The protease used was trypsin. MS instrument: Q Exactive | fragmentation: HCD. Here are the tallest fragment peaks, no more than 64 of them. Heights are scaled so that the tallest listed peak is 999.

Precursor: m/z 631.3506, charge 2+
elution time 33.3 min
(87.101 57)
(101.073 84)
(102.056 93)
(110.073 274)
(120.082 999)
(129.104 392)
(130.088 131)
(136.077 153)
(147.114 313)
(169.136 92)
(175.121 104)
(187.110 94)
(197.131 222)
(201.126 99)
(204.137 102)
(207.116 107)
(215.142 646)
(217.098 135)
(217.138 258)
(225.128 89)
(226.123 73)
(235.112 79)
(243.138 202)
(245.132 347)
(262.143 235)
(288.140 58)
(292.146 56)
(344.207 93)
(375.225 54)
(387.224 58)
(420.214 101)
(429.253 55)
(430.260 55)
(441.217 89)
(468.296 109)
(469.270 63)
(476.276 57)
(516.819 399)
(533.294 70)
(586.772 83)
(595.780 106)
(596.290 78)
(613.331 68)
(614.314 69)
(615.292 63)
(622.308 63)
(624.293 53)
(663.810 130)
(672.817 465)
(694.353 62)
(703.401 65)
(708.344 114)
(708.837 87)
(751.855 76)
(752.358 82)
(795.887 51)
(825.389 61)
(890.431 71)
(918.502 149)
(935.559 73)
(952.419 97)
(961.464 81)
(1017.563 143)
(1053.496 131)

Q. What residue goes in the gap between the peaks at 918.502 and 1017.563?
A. For a gap of 99.061, the match is valine (V), with residue mass 99.068.

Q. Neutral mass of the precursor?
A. First m/z − 1.00728, then × 2: 1260.687 Da.

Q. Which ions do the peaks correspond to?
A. 147.114 = y1, 204.137 = y2, 420.214 = y4, 533.294 = y5, 703.401 = y7, 918.502 = y9, 1017.563 = y10, 245.132 = b2, 344.207 = b3, 129.104 = y1-H2O, 130.088 = y1-NH3, 187.110 = y2-NH3, 217.138 = a2, 101.073 = imm Q, 120.082 = imm F

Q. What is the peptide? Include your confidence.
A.
#1 PFVSQAVITDGK (near certain, 99%)

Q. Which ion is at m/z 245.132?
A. m/z 245.132, ion b2, the first 2 residues (PF), charge 1+.

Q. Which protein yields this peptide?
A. Large ribosomal subunit protein mL65 (MRPS30, Q9NP92), residues 354 to 365.

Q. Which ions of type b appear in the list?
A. b2 and b3.

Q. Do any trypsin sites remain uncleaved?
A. None were missed.